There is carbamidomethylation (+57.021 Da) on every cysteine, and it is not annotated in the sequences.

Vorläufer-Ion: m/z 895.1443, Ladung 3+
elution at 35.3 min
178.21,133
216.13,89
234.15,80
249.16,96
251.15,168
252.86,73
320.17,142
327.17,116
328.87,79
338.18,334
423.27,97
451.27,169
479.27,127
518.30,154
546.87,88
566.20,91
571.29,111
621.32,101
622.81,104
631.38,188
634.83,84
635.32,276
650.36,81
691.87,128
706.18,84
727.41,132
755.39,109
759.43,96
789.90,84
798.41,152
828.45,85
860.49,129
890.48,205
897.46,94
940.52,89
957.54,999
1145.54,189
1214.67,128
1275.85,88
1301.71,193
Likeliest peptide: VTHLYLYHNQLSGSIPTQIGNLSK (99%)
Modified residues: none
Calculated monoisotopic mass: 2682.4129 Da
Mass error: -0.7 ppm
Share of listed intensity explained: 72%
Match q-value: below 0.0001
Protein match: Two component regulator three Y domain protein (Fjoh_0602, A5FMD2)
Location: 270-293
Residues the ladder does not order: V1-H3, Y5-L6, H8-N9, G13-I15, G20-L22, S23-K24
Annotation:
216.13 → y2-H2O
234.15 → y2
251.15 → internal HL
320.17 → b3-H2O
327.17 → internal PTQ
338.18 → b3
423.27 → a4
451.27 → b4
479.27 → y9^2
518.30 → y5
571.29 → b9^2
631.38 → y6
635.32 → b10^2
691.87 → b11^2
727.41 → b6
759.43 → y7
798.41 → b14-H2O^2
860.49 → y8
890.48 → b7
940.52 → y9-NH3
957.54 → y9
1214.67 → y12
1301.71 → y13

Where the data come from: The sample was obtained from Flavobacterium johnsoniae UW101. Sample details: strain: UW101; extract: SDS-PAGE gel bands, trypsin digest. The proteins underwent trypsin digestion. The data come from Orbitrap Fusion Lumos.